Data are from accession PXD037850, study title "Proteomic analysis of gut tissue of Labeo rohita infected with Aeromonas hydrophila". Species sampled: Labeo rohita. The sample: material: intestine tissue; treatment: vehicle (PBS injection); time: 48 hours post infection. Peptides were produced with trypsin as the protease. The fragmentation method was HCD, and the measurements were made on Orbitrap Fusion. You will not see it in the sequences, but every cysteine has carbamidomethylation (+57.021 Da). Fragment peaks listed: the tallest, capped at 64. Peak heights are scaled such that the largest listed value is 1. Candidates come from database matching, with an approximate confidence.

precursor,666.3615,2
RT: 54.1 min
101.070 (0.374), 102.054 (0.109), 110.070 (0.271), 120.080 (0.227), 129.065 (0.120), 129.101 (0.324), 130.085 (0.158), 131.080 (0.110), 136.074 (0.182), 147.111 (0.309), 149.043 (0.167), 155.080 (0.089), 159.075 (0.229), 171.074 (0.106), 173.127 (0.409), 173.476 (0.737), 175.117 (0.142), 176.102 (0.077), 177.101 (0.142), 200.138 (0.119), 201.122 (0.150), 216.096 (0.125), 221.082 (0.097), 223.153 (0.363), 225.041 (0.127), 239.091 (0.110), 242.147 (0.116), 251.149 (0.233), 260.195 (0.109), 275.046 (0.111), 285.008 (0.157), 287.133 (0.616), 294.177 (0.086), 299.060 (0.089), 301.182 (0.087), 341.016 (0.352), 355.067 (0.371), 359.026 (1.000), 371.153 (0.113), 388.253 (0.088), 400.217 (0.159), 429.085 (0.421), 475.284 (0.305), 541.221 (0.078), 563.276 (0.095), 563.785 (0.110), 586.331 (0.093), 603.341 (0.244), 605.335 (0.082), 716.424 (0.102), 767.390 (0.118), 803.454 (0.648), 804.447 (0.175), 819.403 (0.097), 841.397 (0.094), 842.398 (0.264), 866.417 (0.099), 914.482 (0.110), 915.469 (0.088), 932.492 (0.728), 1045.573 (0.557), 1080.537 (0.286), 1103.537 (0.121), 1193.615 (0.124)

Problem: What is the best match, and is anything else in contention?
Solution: TGQLESLQSQLK (confidence 99%)

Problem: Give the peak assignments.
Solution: y1 = 147.111, y2 = 260.195, y3 = 388.253, y4 = 475.284, y5 = 603.341, y6 = 716.424, y7 = 803.454, y8 = 932.492, y9 = 1045.573, b2 = 159.075, b3 = 287.133, b4 = 400.217, y1-H2O = 129.101, y1-NH3 = 130.085, y8-H2O = 914.482, y8-NH3 = 915.469, a2 = 131.080, immonium Q = 101.070, immonium E = 102.054

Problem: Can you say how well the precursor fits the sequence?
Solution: Taking 666.3619 as the calculated m/z, the error equals -0.6 ppm.

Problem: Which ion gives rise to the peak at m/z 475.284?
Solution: What appears at m/z 475.284 is y4, namely the last 4 residues (SQLK), charge 1+.

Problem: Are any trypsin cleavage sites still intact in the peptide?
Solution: None present.

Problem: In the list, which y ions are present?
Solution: y1, y2, y3, y4, y5, y6, y7, y8 and y9.